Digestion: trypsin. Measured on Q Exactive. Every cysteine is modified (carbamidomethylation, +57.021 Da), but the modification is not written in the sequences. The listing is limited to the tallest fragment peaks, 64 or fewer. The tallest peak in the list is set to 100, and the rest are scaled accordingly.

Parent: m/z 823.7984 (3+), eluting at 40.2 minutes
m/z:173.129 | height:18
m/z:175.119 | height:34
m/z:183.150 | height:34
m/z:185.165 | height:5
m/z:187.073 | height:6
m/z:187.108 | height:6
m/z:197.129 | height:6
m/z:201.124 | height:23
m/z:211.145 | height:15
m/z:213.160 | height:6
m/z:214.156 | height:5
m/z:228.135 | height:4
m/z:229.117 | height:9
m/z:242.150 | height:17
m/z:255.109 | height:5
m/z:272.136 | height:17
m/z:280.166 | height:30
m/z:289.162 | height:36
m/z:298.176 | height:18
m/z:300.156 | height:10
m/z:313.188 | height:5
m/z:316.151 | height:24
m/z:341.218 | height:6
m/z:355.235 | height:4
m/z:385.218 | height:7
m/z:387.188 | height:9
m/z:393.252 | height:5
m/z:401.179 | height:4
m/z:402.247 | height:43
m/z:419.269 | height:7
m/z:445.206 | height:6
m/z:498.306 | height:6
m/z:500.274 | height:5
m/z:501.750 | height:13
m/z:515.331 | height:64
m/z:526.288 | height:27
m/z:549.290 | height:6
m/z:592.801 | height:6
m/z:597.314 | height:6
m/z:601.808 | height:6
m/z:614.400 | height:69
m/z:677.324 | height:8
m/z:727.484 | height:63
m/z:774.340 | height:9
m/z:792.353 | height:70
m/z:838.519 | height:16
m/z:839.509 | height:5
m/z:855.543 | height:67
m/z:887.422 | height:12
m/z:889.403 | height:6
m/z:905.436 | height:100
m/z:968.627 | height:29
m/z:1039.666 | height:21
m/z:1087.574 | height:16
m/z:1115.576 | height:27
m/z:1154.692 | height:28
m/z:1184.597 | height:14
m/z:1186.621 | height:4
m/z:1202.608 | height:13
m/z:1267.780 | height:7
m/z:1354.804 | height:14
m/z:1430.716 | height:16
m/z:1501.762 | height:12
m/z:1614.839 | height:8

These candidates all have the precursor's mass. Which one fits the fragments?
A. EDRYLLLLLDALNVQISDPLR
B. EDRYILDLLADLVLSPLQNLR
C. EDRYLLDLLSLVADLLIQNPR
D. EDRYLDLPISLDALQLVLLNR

D fits best. Count of matched b and y ions: 4 for A, 5 for B, 4 for C and 23 for D.

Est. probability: 99%
Labelled peaks: 173.129 = internal-IS-CO, 175.119 = y1, 183.150 = internal-LP-CO, 185.165 = internal-LV-CO, 187.073 = internal-DA, 201.124 = internal-IS, 211.145 = internal-LP, 213.160 = internal-LV, 214.156 = internal-LQ-CO, 228.135 = internal-LN, 229.117 = internal-LD, 242.150 = internal-LQ, 272.136 = y2-NH3, 280.166 = internal-PIS-H2O, 289.162 = y2, 298.176 = internal-PIS, 300.156 = internal-LDA, 313.188 = internal-ALQ, 316.151 = internal-SLD, 341.218 = internal-QLV, 355.235 = internal-LQL, 385.218 = y3-NH3, 387.188 = internal-SLDA, 401.179 = b3, 402.247 = y3, 498.306 = y4-NH3, 501.750 = b8^2+, 515.331 = y4, 526.288 = internal-PISLD, 549.290 = b9-H2O^2+, 592.801 = b10-H2O^2+, 601.808 = b10^2+, 614.400 = y5, 677.324 = b5, 727.484 = y6, 774.340 = b6-H2O, 792.353 = b6, 838.519 = y7-NH3, 855.543 = y7, 887.422 = b7-H2O, 905.436 = b7, 968.627 = y8, 1039.666 = y9, 1087.574 = a9, 1115.576 = b9, 1154.692 = y10, 1184.597 = b10-H2O, 1202.608 = b10, 1267.780 = y11, 1354.804 = y12, 1430.716 = b12, 1501.762 = b13, 1614.839 = b14